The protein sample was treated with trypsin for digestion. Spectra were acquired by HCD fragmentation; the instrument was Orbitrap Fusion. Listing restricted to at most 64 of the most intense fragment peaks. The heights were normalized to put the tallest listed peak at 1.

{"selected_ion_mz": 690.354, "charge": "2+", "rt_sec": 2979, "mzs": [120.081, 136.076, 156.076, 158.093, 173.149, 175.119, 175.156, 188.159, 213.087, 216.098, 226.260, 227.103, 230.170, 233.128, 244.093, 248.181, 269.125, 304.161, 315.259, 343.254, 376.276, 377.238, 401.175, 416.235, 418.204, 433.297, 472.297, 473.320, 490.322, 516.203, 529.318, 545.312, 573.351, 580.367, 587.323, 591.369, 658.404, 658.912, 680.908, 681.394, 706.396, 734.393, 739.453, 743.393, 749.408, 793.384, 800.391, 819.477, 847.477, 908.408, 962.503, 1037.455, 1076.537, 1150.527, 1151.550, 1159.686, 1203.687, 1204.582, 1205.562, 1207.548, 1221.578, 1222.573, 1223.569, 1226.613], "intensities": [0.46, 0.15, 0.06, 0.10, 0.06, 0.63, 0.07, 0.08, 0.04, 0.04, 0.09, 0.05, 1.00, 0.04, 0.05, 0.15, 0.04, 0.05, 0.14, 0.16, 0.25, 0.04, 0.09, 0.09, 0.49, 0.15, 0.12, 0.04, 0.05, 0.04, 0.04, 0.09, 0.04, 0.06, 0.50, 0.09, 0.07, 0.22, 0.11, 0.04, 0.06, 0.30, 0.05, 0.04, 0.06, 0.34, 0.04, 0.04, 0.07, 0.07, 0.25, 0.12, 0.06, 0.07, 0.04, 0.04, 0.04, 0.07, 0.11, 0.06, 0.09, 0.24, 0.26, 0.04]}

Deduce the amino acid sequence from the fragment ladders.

The neutral mass is 1378.693 Da for the 2+ precursor at m/z 690.354.

y ions in order from the C-terminus, measured from water plus a proton (19.018):
y1 175.119: +156.101 = R
y2 304.161: +129.042 = E
y3 418.204: +114.043 = N
y(n) 793.384: +375.180 = unidentified residues
y(n) 908.408: +115.024 = D
y(n) 1037.455: +129.047 = E
From the last y ion up to MH+: 342.25 = L/I with the terminal +229.16

b series, N-terminal end first, starting from the mass of a proton (1.007):
b1 343.254: +342.247 = L/I with the terminal +229.16
b2 472.297: +129.043 = E
b3 587.323: +115.026 = D
b4 734.393: +147.070 = F
b5 847.477: +113.084 = L/I
b6 962.503: +115.026 = D
b7 1076.537: +114.034 = N
Beyond the last b ion, up to the whole peptide (MH+, less water): 285.15 = possibly E + R, or V + W (order not shown)

Sequence matched: (+229.16)-LEDFLDNER (theoretical mass 1378.693 Da). The steps do not tell L from I, so the letters chosen there are not shown by the ladders.

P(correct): 99%
What each peak is:
| m/z | ion |
|---|---|
| 230.17 | whole tag |
| 175.12 | y1 |
| 587.32 | b3 |
| 418.20 | y3 |
| 120.08 | immonium F |
| 793.38 | y6 |
| 734.39 | b4 |
| 962.50 | b6 |
| 343.25 | b1 |
| 315.26 | a1 |
| 1037.46 | y8 |
| 472.30 | b2 |
| 158.09 | y1-17 |
| 401.18 | y3-17 |
| 847.48 | b5 |
| 908.41 | y7 |
| 1076.54 | b7 |
| 706.40 | a4 |
| 304.16 | y2 |
| 244.09 | internal NE |
| 216.10 | internal NE-28 |
| 819.48 | a5 |
| 516.20 | y4-17 |